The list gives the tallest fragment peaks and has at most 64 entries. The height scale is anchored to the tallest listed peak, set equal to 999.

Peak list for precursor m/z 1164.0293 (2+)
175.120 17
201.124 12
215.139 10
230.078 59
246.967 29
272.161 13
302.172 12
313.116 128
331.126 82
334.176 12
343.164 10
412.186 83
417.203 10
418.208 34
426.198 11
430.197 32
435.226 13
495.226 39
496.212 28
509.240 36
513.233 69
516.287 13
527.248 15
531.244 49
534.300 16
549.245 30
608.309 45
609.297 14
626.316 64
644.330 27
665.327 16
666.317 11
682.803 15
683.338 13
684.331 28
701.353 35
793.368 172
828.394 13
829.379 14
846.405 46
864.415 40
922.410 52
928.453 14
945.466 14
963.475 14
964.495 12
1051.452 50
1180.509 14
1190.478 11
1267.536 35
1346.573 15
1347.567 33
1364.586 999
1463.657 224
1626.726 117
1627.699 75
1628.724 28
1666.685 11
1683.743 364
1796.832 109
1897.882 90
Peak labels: 175.120 is y1, 201.124 is internal-TV, 215.139 is internal-TL, 230.078 is b2, 272.161 is internal-TLG, 302.172 is internal-TVT, 313.116 is b3-H2O, 331.126 is b3, 334.176 is internal-LGY, 412.186 is b4-H2O, 417.203 is internal-DTVT, 418.208 is y3, 430.197 is b4, 435.226 is internal-TLGY, 513.233 is b5-H2O, 531.244 is b5, 549.245 is y4, 626.316 is b6-H2O, 644.330 is b6, 682.803 is y11²⁺, 683.338 is b7-H2O, 684.331 is b7-NH3, 701.353 is b7, 793.368 is y6, 846.405 is b8-H2O, 864.415 is b8, 922.410 is y7, 945.466 is b9-H2O, 963.475 is b9, 1051.452 is y8, 1180.509 is y9, 1267.536 is y10, 1346.573 is y11-H2O, 1347.567 is y11-NH3, 1364.586 is y11, 1463.657 is y12, 1626.726 is y13, 1683.743 is y14, 1796.832 is y15, 1897.882 is y16
Best match: NDTVTLGYVPSEEEPFMNER
Match confidence: 99%
Precursor error: +0.7 ppm; Share of listed intensity explained: 88%; Cleavages seen: 16 of 19; Neutral mass: 2326.044 Da

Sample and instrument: The protease here was trypsin. Recorded on Q Exactive.